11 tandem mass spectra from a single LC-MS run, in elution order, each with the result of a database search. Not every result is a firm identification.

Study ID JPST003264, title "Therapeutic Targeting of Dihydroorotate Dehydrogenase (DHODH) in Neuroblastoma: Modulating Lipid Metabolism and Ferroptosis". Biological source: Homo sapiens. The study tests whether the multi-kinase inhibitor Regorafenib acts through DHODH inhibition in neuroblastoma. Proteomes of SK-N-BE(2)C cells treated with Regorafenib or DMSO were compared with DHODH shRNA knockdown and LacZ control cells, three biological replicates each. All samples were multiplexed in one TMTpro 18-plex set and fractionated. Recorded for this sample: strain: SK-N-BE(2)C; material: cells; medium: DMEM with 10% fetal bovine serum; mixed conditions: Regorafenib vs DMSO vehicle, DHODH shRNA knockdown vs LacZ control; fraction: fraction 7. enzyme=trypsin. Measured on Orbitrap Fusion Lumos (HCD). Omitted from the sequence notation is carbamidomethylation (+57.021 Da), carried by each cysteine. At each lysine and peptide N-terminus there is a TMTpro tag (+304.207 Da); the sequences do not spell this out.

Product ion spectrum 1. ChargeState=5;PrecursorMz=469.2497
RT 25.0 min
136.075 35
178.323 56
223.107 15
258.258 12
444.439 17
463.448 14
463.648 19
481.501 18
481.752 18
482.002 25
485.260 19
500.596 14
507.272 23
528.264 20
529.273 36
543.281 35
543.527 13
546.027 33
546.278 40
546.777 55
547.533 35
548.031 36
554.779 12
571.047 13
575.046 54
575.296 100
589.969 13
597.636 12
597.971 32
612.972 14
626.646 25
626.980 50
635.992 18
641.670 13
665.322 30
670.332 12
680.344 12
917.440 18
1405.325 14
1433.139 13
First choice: unassigned

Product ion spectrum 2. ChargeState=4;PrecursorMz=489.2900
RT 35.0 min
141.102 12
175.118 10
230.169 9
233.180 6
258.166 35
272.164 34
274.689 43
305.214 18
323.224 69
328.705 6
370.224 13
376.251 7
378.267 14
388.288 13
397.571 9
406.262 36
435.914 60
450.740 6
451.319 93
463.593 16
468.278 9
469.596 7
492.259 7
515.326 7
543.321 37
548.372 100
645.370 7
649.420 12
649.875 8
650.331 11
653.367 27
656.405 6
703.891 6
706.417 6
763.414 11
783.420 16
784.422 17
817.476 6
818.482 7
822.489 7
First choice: no confident match

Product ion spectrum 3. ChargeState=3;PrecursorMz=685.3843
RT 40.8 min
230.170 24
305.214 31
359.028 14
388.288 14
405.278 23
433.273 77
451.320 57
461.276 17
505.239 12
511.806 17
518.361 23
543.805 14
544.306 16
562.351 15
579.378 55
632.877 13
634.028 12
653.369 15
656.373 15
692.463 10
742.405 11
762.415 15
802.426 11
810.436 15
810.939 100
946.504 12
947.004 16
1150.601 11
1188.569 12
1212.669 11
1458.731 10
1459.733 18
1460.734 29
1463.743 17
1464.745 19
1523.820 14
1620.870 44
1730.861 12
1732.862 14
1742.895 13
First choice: unassigned

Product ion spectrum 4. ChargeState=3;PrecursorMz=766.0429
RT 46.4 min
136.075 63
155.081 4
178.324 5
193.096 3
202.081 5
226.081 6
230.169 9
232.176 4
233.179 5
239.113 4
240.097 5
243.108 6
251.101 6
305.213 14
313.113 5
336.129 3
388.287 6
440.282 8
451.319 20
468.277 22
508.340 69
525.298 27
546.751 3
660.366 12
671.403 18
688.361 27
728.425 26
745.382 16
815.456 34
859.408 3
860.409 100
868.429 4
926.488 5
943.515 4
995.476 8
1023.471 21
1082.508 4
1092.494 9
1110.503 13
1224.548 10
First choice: none found

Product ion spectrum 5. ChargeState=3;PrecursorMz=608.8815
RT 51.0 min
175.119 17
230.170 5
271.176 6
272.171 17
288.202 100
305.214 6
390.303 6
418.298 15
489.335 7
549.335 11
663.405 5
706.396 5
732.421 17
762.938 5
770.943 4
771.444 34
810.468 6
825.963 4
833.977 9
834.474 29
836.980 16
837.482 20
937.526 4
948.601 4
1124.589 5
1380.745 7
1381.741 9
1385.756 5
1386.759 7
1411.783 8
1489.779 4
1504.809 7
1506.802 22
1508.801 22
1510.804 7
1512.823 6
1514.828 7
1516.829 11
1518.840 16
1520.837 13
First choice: no peptide assigned

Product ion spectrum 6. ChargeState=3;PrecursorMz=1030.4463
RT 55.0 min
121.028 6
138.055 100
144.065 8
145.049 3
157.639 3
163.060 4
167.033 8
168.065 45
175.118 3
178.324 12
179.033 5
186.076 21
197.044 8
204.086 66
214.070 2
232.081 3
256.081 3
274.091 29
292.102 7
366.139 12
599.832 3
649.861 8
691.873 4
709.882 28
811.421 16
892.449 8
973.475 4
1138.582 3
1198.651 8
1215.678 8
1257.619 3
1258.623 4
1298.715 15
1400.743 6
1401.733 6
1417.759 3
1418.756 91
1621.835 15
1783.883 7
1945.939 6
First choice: no peptide assigned

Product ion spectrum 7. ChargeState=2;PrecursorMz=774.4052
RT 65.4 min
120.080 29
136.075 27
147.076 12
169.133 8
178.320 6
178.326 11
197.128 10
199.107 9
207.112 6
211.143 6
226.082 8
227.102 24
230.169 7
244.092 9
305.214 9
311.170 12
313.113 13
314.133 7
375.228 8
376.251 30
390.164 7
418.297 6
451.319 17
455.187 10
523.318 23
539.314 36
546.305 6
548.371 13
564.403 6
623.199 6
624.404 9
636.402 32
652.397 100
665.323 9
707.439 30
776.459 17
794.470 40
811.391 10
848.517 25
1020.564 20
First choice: no reliable match

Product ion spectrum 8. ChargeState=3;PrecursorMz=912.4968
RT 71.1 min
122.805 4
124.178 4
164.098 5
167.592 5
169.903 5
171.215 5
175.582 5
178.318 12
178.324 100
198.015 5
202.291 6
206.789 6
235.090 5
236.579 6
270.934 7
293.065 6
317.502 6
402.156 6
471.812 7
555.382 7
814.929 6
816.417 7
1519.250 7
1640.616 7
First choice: no confident match

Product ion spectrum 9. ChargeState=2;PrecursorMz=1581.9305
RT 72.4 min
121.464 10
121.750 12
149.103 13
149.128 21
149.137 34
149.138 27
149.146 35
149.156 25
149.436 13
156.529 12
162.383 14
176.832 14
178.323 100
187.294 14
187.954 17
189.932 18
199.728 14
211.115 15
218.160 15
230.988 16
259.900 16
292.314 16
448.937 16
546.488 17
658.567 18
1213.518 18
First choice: no peptide assigned

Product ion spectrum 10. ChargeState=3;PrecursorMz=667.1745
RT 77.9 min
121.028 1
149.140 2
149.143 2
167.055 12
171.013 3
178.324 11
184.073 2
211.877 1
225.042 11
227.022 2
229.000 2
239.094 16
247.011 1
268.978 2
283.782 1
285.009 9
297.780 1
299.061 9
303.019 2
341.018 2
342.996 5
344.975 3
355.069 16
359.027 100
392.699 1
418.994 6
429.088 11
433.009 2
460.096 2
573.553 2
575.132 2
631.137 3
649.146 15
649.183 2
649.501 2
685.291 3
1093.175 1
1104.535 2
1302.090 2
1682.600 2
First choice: unknown

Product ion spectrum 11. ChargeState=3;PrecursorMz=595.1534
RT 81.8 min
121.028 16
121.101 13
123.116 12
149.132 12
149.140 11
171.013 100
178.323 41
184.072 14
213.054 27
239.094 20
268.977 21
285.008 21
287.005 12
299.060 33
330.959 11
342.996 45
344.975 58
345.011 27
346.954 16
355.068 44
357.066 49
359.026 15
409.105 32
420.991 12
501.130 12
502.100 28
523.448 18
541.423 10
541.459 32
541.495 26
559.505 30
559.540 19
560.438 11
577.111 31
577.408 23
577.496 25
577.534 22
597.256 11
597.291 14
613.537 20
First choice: unidentified